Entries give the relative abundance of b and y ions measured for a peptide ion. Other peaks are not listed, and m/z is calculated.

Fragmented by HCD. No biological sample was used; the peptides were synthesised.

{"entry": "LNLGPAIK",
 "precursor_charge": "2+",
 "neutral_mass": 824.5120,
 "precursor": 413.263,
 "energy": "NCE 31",
 "data": {"147.113": [8, "y1"],"228.134": [43, "b2"],"260.197": [11, "y2"],"299.700": [1, "y6^2"],"331.234": [3, "y3"],"341.218": [2, "b3"],"398.240": [2, "b4"],"428.287": [17, "y4"],"485.308": [100, "y5"],"495.293": [1, "b5"],"566.330": [3, "b6"],"598.392": [80, "y6"],"679.414": [1, "b7"]}}

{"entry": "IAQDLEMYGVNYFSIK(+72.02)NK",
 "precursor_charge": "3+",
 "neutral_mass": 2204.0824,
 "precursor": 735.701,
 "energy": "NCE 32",
 "data": {"147.113": [10, "y1"],"185.128": [17, "b2"],"261.156": [49, "y2"],"287.682": [1, "y4^2"],"313.187": [15, "b3"],"404.732": [2, "y6^2"],"428.214": [26, "b4"],"461.272": [81, "y3"],"486.263": [3, "y7^2"],"541.298": [17, "b5"],"574.356": [30, "y4"],"621.330": [1, "y10^2"],"661.388": [78, "y5"],"670.341": [24, "b6"],"768.382": [1, "y12^2"],"801.381": [18, "b7"],"808.456": [100, "y6"],"889.445": [1, "y14^2"],"964.444": [6, "b8"],"971.520": [25, "y7"],"1021.466": [14, "b9"],"1085.563": [33, "y8"],"1184.631": [3, "y9"],"1234.577": [1, "b11"],"1241.652": [5, "y10"],"1397.641": [1, "b12"],"1404.716": [1, "y11"],"1535.756": [1, "y12"],"1664.799": [1, "y13"]}}

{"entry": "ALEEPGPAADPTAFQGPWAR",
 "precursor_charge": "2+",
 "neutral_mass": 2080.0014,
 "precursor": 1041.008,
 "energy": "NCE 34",
 "data": {"175.119": [6, "y1"],"185.128": [15, "b2"],"246.156": [1, "y2"],"314.171": [6, "b3"],"443.214": [2, "b4"],"529.288": [3, "y4"],"565.791": [2, "y10^2"],"586.310": [8, "y5"],"597.288": [1, "b6"],"714.368": [6, "y6"],"742.868": [6, "y14^2"],"771.378": [1, "y15^2"],"819.905": [16, "y16^2"],"861.437": [9, "y7"],"932.474": [6, "y8"],"1033.521": [2, "y9"],"1130.574": [100, "y10"],"1245.601": [20, "y11"],"1316.638": [14, "y12"],"1387.675": [4, "y13"],"1484.728": [8, "y14"],"1541.750": [6, "y15"],"1638.802": [21, "y16"]}}

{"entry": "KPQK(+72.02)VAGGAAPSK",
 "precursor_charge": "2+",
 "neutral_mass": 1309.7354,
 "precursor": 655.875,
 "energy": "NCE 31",
 "data": {"147.113": [41, "y1"],"226.155": [18, "b2"],"234.145": [14, "y2"],"331.198": [100, "y3"],"354.214": [15, "b3"],"402.235": [11, "y4"],"419.743": [1, "b8^2"],"455.261": [3, "b9^2"],"473.272": [3, "y5"],"530.293": [2, "y6"],"539.306": [1, "b11^2"],"543.301": [3, "y11^2"],"554.330": [6, "b4"],"582.822": [2, "b12^2"],"587.315": [8, "y7"],"591.828": [8, "y12^2"],"653.398": [5, "b5"],"658.352": [18, "y8"],"724.435": [4, "b6"],"757.420": [7, "y9"],"838.478": [2, "b8"],"909.515": [9, "b9"],"957.536": [5, "y10"],"980.552": [27, "b10"],"1077.605": [1, "b11"],"1085.595": [4, "y11"],"1164.637": [1, "b12"],"1182.648": [4, "y12"]}}